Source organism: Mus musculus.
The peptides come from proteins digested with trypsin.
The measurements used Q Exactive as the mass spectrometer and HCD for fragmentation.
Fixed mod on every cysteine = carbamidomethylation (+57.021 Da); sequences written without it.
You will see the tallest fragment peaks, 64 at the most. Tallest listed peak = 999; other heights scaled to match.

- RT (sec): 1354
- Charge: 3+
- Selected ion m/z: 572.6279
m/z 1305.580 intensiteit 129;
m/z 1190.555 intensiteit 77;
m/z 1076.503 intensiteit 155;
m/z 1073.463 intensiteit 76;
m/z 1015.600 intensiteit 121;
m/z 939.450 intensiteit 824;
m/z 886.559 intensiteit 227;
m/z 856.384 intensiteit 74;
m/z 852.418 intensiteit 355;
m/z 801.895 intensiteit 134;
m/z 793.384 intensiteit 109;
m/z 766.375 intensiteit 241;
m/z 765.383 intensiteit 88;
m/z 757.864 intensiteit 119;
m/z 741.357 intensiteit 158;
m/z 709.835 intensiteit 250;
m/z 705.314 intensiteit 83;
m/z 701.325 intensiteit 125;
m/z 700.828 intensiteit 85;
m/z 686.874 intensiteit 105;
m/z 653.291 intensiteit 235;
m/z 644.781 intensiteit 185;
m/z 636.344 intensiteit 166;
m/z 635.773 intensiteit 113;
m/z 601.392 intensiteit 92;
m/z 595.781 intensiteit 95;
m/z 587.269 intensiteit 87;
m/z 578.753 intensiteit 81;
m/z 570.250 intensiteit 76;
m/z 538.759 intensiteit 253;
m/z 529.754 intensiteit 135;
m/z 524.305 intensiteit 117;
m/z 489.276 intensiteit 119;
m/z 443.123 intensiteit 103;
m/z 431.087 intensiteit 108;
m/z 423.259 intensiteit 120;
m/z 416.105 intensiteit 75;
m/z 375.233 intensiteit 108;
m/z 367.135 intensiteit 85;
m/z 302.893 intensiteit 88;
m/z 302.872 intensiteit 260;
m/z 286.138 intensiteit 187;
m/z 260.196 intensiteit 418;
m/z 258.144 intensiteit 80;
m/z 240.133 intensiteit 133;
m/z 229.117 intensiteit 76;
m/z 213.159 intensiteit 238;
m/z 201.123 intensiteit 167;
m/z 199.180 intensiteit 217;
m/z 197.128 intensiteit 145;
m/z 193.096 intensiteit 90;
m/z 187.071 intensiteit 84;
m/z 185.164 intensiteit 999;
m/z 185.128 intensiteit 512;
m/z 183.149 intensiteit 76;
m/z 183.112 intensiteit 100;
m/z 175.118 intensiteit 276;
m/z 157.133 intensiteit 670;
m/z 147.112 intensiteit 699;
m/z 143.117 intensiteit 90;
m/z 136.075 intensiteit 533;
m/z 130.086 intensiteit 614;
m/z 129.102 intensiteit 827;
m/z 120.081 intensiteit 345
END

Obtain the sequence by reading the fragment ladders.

Since the precursor at m/z 572.6279 has charge 3+, its neutral mass is 1714.862 Da.

The y series goes from the C-terminus, and its starting value is water plus a proton (19.018):
y1 175.118: +156.100 = R
y3 375.233: +200.115 = a gap that could be L/I + S, or T + V
y4 489.276: +114.043 = N
y5 636.344: +147.068 = F
y6 765.383: +129.039 = E
y7 852.418: +87.035 = S
y8 939.450: +87.032 = S
y9 1076.503: +137.053 = H
y10 1190.555: +114.052 = N
y11 1305.580: +115.025 = D
Between the last y ion and the whole peptide (MH+): 410.29 = a stretch that the mass alone does not identify

Reading, N- to C-terminus: <gap 410.29>DNHSSEFN<gap 200.115>R (unresolved stretches are given as masses).

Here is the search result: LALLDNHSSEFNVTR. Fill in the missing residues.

- LALL: calculated 410.289, observed 410.29
- VT: calculated 200.116, observed 200.115
Peptide mass: 1714.864 Da (calculated).

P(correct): 99%
Explained peaks: y1 175.12 | y3 375.23 | y4 489.28 | y5 636.34 | y6 765.38 | y7 852.42 | y8 939.45 | y9 1076.50 | y9++ 538.76 | y10 1190.56 | y10++ 595.78 | y11 1305.58 | y11++ 653.29 | y12++ 709.84 | y13++ 766.38 | y14++ 801.90 | b2 185.13 | y9-H2O++ 529.75 | y10-NH3++ 587.27 | y11-NH3++ 644.78 | y12-H2O++ 700.83 | y12-NH3++ 701.33 | y13-NH3++ 757.86 | y14-NH3++ 793.38 | a2 157.13 | int. VT-H2O 183.11 | int. VT 201.12 | int. LD 229.12 | int. DNH 367.14 | F immonium 120.08